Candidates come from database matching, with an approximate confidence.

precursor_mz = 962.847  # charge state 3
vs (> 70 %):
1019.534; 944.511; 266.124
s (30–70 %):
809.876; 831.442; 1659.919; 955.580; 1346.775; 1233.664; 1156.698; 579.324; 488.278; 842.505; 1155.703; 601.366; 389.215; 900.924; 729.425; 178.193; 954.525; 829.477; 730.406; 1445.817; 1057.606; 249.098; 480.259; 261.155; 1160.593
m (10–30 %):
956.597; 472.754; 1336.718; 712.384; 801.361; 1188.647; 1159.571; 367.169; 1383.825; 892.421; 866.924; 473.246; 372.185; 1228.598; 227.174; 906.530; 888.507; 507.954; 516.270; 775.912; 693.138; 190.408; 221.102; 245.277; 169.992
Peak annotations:
227.17 internal-LL
261.16 y_2
266.12 internal-QH
367.17 internal-QHT
372.19 y_3-NH3
389.22 y_3
472.75 b_8++
480.26 internal-IQHT
488.28 y_4
516.27 b_4
601.37 y_5
712.38 b_6-H2O
729.43 y_6
730.41 b_6
801.36 b_14-NH3++
809.88 b_14++
829.48 b_7
842.51 y_7
900.92 b_16-H2O++
944.51 b_8
955.58 y_8
1155.70 y_10
1156.70 y_10 M+1
1159.57 b_10
1228.60 b_11-H2O
1383.83 y_12
Interpretation: HIQHTLVDSQSQEDISLLLQLVQNK (95%)
Matched intensity: 53%; Source protein: Protein PALS1 (PALS1, Q8N3R9); Species: Homo sapiens; Neutral mass: 2885.519 Da; Residues the ladder does not order: H1-H4, T5-L6, S9-Q10, S11-E13, S16-L17, N24-K25

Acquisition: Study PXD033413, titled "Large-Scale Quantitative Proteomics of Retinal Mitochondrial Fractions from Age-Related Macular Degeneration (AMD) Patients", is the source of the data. Organism of origin: Homo sapiens. Experimental condition: material: retinal pigment epithelium, organelle-enriched fraction; clinical group: no AMD (Minnesota Grading System stage 1). Enzymatic digestion was performed using trypsin. Spectra were acquired on Orbitrap Fusion Lumos.